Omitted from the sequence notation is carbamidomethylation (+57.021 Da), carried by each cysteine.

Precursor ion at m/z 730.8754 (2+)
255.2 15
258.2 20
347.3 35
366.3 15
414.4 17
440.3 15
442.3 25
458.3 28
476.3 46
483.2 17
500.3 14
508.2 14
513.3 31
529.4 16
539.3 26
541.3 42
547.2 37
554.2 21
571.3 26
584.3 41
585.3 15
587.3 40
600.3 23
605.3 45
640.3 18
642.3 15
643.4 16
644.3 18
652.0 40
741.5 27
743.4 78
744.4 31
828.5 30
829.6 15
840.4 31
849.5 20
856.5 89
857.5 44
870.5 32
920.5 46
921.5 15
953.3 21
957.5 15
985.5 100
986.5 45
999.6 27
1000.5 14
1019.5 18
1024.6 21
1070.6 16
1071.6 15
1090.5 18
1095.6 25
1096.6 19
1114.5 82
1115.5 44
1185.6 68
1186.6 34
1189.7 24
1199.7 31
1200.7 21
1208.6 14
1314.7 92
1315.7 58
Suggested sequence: DRVAVAMIEEAEK [near certain, 99%]
PTMs: none | Molecular formula: C61H105N17O22S | Error: +1.5 ppm | Precursor neutral mass: 1459.736 Da | Order taken from the database: D1-R2
Peak annotations: 985.5 [b9] | 1314.7 [b12] | 856.5 [b8] | 1114.5 [b10] | 743.4 [b7] | 1185.6 [b11] | 1315.7 [b12 13C] | 476.3 [y4] | 920.5 [y8] | 986.5 [b9 13C] | 605.3 [y5] | 857.5 [b8 13C] | 1115.5 [b10 13C] | 541.3 [b5] | 347.3 [y3] | 1186.6 [b11 13C] | 744.4 [b7 13C] | 828.5 [a8] | 458.3 [y4-18] | 442.3 [b4] | 1189.7 [y11] | 258.2 [y2-18] | 849.5 [y7] | 1019.5 [y9] | 1090.5 [y10] | 921.5 [y8 13C] | 255.2 [b2-17] | 957.5 [a9]

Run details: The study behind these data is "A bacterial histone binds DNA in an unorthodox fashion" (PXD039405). Recorded for this sample: organism: Bdellovibrio bacteriovorus; material: cells; extract: sucrose gradient top fraction (soluble cytosolic proteins); method: LTQ Orbitrap Velos, CID, 120 min stepped gradient. Digested with trypsin. Fragmentation used: CID. Fragments were measured at unit resolution, so match them within 0.5 m/z.